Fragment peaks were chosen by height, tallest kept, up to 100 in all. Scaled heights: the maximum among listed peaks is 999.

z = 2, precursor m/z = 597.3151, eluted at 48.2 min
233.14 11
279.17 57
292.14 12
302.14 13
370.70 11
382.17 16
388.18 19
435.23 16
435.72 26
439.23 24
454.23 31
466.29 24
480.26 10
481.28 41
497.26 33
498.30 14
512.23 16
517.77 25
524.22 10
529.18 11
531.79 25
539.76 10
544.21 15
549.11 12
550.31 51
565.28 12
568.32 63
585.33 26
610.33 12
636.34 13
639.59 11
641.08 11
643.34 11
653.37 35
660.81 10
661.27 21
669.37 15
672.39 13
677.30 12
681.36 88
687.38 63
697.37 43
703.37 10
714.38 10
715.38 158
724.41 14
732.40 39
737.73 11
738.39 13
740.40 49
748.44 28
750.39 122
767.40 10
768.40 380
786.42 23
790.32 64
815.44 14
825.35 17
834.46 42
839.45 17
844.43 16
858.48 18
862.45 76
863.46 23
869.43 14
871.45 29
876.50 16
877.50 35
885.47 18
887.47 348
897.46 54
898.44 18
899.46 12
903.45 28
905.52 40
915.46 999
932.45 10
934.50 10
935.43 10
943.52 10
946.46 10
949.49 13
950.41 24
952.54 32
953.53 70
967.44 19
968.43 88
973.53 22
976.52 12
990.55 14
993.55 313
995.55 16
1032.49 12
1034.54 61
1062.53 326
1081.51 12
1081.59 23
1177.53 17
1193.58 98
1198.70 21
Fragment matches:
m/z 279.17: y(2)
m/z 382.17: internal SFF
m/z 454.23: b(4)
m/z 481.28: internal PRNL
m/z 497.26: y(8)(2+)
m/z 568.32: internal PRNLS
m/z 653.37: a(6)
m/z 681.36: b(6)
m/z 715.38: internal PRNLSF
m/z 740.40: y(6)
m/z 750.39: b(7)-H2O
m/z 768.40: b(7)
m/z 887.47: a(8)
m/z 897.46: b(8)-H2O
m/z 898.44: b(8)-NH3
m/z 899.46: b(8)-NH3 13C
m/z 915.46: b(8)
m/z 976.52: y(8)-NH3
m/z 993.55: y(8)
m/z 1034.54: a(9)
m/z 1062.53: b(9)
Best hit: AEPRNLSFFL, very strong
Chemical formula: C56H84N14O15; Calculated mass: 1192.6241 Da; Precursor error: -7.0 ppm; Share of listed intensity explained: 64%; Backbone bonds with an ion: 6 of 9; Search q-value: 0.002; Protein's organism: Homo sapiens; Observed mass: 1192.616 Da; Stretches of unproven order: A1-E2, P3-R4, N5-L6

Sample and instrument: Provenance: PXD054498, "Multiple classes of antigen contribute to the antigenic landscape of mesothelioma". The biological source of the sample is Homo sapiens. The study maps the HLA class I immunopeptidome of mesothelioma to find candidate vaccine antigens such as cancer-testis antigens, endogenous retrovirus peptides and modified peptides. This deposit holds four pleural effusion cell samples, one per patient with epithelioid mesothelioma, each analysed once; there is no control group. Conditions of this sample: material: pleural effusion cells; clinical group: epithelioid malignant pleural mesothelioma; extract: HLA class I peptides (W6/32 immunoprecipitation). The peptides were not produced by a protease digestion step. Measured on Bruker Daltonics timsTOF series.